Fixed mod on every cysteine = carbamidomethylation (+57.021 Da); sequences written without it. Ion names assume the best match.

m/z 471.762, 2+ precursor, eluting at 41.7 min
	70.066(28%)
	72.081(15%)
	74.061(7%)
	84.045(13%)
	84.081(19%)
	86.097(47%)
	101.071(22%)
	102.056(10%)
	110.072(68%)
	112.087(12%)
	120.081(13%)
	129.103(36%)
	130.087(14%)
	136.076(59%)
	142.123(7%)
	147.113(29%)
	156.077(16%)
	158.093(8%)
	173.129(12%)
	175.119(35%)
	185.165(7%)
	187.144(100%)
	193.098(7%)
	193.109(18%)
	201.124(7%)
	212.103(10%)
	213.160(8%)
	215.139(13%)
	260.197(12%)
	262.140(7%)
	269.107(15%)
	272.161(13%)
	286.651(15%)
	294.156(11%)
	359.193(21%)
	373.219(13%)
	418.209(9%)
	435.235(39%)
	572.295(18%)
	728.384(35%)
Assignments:
- y1, 175.119
- y3, 435.235
- y4, 572.295
- y4^2, 286.651
- y6, 728.384
- b2, 215.139
- b3, 272.161
- y1-NH3, 158.093
- y3-NH3, 418.209
- a1, 74.061
- a2, 187.144
- internal GVH, 294.156
- immonium P, 70.066
- immonium V, 72.081
- immonium L/I, 86.097
- immonium H, 110.072
- immonium R-NH3, 112.087
- immonium Y, 136.076
Best match: TLGVHPYR, probability 50% / TIGVHPYR, probability 50%

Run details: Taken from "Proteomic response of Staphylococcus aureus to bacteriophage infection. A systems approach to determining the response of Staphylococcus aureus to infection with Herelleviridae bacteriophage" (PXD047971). Sample origin: Staphylococcus aureus. Recorded for this sample: strain: SA191REV (sequence type 239); material: cells; medium: LB. The proteins were cleaved with trypsin. The mass spectrometer was Q Exactive HF.